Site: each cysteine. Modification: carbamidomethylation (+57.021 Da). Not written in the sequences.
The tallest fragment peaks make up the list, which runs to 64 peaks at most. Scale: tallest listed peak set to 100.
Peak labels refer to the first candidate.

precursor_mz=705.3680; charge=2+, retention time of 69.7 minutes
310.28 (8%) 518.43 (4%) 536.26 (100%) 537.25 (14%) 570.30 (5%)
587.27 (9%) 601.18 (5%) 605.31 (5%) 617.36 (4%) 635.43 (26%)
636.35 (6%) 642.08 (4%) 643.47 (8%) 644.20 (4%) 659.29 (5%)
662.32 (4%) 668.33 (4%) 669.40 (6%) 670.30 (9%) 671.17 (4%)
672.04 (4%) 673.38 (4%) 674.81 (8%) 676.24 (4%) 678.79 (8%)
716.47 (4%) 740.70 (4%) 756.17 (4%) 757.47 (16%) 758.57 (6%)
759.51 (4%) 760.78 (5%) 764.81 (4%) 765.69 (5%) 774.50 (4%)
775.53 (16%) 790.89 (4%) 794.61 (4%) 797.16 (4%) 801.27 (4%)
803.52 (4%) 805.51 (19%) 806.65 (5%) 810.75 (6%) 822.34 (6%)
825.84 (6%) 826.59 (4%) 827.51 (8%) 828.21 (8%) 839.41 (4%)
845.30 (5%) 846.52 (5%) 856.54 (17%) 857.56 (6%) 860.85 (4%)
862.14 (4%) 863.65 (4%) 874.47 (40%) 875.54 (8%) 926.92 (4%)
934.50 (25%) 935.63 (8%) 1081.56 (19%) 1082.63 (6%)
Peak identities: 310.28 (y2) | 536.26 (y4) | 635.43 (y5) | 805.51 (y7) | 934.50 (y8) | 1081.56 (y9) | 605.31 (b6) | 775.53 (b8) | 874.47 (b9) | 587.27 (b6-18) | 757.47 (b8-18) | 856.54 (b9-18) | 846.52 (a9) | 537.25 (y4 isotope) | 636.35 (y5 isotope) | 758.57 (b8-18 isotope) | 806.65 (y7 isotope) | 857.56 (b9-18 isotope) | 875.54 (b9 isotope) | 935.63 (y8 isotope)
Peptide matches:
1. SAGLFEVAVPEYK [very strong, 98%]
Chemical formula: C66H100N14O20 | Monoisotopic mass: 1408.7238 Da | Share of listed intensity explained: 62% | Bonds covered: 6 of 12 | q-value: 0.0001 | Protein: Dynein axonemal heavy chain 17 (DNAH17, A0A8V1ALF6) | Species: Gallus gallus | Precursor neutral mass: 1408.721 Da

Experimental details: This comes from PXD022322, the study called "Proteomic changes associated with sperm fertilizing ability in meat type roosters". The origin of the sample is Gallus gallus. Sample details: material: spermatozoa. Cleavage enzyme: trypsin. Instrument: LTQ Orbitrap Velos. Fragment masses are of low resolution, good to about 0.5 m/z.